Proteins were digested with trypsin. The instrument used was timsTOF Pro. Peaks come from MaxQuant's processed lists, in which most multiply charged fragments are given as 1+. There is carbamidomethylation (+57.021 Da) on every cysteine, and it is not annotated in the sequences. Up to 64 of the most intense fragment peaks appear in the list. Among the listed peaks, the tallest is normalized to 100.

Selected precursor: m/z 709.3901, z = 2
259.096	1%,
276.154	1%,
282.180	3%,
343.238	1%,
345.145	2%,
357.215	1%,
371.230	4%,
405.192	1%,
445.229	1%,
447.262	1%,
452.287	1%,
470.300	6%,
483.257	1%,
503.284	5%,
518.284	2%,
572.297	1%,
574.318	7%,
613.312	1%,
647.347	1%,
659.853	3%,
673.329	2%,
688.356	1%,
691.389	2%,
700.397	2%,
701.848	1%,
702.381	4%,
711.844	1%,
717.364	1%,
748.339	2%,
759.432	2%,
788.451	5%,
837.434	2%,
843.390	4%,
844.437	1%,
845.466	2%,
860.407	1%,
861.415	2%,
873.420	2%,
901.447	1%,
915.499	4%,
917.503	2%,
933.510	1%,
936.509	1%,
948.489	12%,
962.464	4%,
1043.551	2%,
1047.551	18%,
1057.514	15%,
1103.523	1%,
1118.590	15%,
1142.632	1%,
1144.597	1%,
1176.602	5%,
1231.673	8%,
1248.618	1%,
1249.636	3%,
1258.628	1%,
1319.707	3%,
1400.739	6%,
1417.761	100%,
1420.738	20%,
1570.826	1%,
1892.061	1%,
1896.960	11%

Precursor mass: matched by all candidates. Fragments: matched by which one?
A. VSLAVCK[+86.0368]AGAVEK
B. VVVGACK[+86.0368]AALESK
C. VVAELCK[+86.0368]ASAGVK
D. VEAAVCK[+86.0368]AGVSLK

A, sequence VSLAVCK[+86.0368]AGAVEK. Totals of matched b and y ions: 14 for A, 1 for B, 1 for C and 2 for D.

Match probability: 0.90
Marked peaks: {"276.154": "y2+", "503.284": "y5+", "574.318": "y6+", "788.451": "y7+", "948.489": "y8+", "1047.551": "y9+", "1118.590": "y10+", "1231.673": "y11+", "659.853": "y12++", "371.230": "b4+", "470.300": "b5+", "915.499": "b8+", "1043.551": "b10+", "1142.632": "b11+", "357.215": "y3-H2O+", "282.180": "b3-H2O+", "452.287": "b5-H2O+", "700.397": "prec-H2O++"}